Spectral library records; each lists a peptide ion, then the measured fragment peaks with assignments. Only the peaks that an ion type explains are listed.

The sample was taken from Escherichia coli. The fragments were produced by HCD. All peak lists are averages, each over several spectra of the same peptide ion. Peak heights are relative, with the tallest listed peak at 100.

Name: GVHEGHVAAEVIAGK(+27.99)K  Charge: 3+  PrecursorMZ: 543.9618
102.055 17 imm E
110.072 57 imm H
129.103 100 a2
130.087 32 y1-NH3
147.113 57 y1
157.098 10 b2
272.124 16 internal AAE
285.158 19 internal AGK(+27.99)
294.156 18 b3
300.157 26 internal AEV
303.203 32 y2
309.144 51 b6²⁺
342.203 13 internal EVI
358.678 26 b7²⁺
360.226 57 y3
394.198 32 b8²⁺
429.716 19 b9²⁺
431.262 85 y4
461.189 25 internal HEGH
480.223 15 b5
494.239 35 b10²⁺
589.287 34 a6
617.281 79 b6
643.419 19 y6
716.347 14 b7
772.456 12 y7
843.498 17 y8
914.532 16 y9
987.468 11 b10
Estimated confidence: almost certain